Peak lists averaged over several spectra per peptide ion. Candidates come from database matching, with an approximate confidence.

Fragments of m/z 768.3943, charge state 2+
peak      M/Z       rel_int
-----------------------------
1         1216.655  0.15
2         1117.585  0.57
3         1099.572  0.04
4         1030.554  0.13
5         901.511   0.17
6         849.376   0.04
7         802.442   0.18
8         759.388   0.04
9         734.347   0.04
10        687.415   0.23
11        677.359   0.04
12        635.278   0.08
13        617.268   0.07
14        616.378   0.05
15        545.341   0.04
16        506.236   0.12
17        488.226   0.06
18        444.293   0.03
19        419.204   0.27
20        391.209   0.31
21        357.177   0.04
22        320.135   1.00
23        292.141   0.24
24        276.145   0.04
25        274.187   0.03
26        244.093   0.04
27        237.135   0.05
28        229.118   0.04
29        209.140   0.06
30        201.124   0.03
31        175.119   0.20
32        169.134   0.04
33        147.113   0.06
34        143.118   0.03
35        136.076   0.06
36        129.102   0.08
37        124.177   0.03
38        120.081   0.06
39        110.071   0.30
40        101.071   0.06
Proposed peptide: Q[-17.0265]AHVSEVDAATGIVR (secure, 99%)
Molecular formula: C65H106N20O23; Theoretical neutral mass: 1534.7740 Da; Source protein: Uncharacterized protein YecR (yecR, P76308); Position in protein: 21-35; Species: Escherichia coli; Stretches of unproven order: Q1-A2, G12-I13
Fragment ions: 110.071 (immonium H), 175.119 (y1+), 201.124 (int(EV-CO)), 209.140 (int(HV-CO)), 229.118 (int(EV)), 237.135 (int(HV)), 274.187 (y2+), 292.141 (a3+), 320.135 (b3+), 357.177 (int(VDAA)), 391.209 (a4+), 419.204 (b4+), 444.293 (y4+), 488.226 (b5-H2O+), 506.236 (b5+), 545.341 (y5+), 616.378 (y6+), 617.268 (b6-H2O+), 635.278 (b6+), 677.359 (y13++), 687.415 (y7+), 734.347 (b7+), 759.388 (p-H2O++), 802.442 (y8+), 849.376 (b8+), 901.511 (y9+), 1030.554 (y10+), 1099.572 (y11-H2O+), 1117.585 (y11+), 1216.655 (y12+)

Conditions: The sample derives from Escherichia coli. For these spectra the fragmentation method was HCD.